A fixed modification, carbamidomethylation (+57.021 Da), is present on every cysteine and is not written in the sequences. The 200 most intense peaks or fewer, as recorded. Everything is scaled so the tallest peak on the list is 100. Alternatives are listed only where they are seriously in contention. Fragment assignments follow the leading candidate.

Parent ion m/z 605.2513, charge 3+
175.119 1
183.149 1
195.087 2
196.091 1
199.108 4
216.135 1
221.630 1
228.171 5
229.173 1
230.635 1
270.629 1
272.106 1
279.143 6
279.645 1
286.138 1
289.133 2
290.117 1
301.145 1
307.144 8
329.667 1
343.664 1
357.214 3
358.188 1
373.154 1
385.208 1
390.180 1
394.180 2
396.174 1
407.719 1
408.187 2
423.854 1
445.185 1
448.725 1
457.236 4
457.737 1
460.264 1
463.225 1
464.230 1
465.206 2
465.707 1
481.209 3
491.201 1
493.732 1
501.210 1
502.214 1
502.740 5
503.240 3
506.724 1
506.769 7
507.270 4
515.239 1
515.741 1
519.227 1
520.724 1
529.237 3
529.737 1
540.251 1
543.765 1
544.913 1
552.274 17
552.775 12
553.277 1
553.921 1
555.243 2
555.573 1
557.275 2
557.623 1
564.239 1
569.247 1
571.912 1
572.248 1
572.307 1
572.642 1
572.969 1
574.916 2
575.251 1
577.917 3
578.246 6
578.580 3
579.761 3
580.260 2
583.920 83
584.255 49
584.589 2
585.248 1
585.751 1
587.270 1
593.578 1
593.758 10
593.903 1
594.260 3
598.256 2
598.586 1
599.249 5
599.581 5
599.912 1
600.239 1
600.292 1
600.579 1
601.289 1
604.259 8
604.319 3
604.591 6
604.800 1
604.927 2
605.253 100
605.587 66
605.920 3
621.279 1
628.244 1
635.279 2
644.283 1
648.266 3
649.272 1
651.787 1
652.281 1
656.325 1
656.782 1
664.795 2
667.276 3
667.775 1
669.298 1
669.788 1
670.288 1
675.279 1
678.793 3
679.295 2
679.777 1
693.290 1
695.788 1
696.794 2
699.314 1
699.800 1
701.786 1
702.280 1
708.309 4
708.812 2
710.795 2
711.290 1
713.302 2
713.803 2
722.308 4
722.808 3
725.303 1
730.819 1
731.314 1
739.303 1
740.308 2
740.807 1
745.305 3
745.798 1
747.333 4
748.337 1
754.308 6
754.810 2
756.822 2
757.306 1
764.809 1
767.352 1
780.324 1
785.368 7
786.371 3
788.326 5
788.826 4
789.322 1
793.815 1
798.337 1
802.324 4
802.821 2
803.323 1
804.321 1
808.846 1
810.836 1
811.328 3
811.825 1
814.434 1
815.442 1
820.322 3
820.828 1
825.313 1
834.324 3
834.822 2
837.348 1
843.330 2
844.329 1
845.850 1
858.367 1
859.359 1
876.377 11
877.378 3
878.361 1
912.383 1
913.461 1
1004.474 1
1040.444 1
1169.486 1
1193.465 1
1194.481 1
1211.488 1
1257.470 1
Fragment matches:
mz,ion
307.144,y2 +CK
394.180,y3 +S
481.209,y4 +S
628.244,y5 +M[Oxidation]
1257.470,y10
764.809,y12^2 +RD
221.630,b3^2 +RER
557.275,b4 +D
279.143,b4^2
343.664,b5^2 +E
408.187,b6^2 +E
465.206,b7^2 +N
529.237,b8^2 +Q
593.758,b9^2 +E
667.276,b10^2 +M[Oxidation]
710.795,b11^2 +S
754.308,b12^2 +S
834.324,b13^2 +C
289.133,y2-H2O
290.117,y2-NH3
693.290,y6-CH4SO
820.322,y13-H2O^2
540.251,b4-NH3
270.629,b4-NH3^2
669.298,b5-NH3
798.337,b6-NH3
912.383,b7-NH3
1040.444,b8-NH3
520.724,b8-NH3^2
1169.486,b9-NH3
585.248,b9-NH3^2
701.786,b11-H2O^2
745.305,b12-H2O^2
745.798,b12-NH3^2
825.313,b13-H2O^2
583.920,prec-CH4SO^3
599.249,prec-H2O^3
599.581,prec-NH3^3
605.253,prec^3
279.645,b4^2 isotope
465.707,b7^2 isotope
529.737,b8^2 isotope
584.255,prec-CH4SO^3 isotope
584.589,prec-CH4SO^3 2nd isotope
585.751,b9-NH3^2 isotope
594.260,b9^2 isotope
599.912,prec-NH3^3 isotope
605.587,prec^3 isotope
605.920,prec^3 2nd isotope
667.775,b10^2 isotope
711.290,b11^2 isotope
754.810,b12^2 isotope
820.828,y13-H2O^2 isotope
834.822,b13^2 isotope
First choice: RERDEENQEM[Oxidation]SSCK, 99%
Mods: oxidation on M10
Molecular formula: C67H112N24O31S2
Intensity explained: 60%
Bonds covered: 12 of 13
Source protein: Nibrin (NBN, O60934)
Location: 466-479
Taxon: Homo sapiens
Measured neutral mass: 1812.732 Da
Order taken from the database: R1-E2

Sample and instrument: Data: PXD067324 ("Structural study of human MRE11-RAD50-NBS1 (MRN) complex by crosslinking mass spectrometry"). In terms of species, the sample is from Homo sapiens. Experimental condition: material: purified recombinant MRN complex with ATM and DNA; strain: Expi293F (expression host); treatment: BS3 crosslinking with 80 bp dsDNA, ATP and ATM; extract: in-gel trypsin digest. The protease used was trypsin. Acquired on Orbitrap Exploris 480. The software merged each recognised isotope cluster into one peak at charge 1.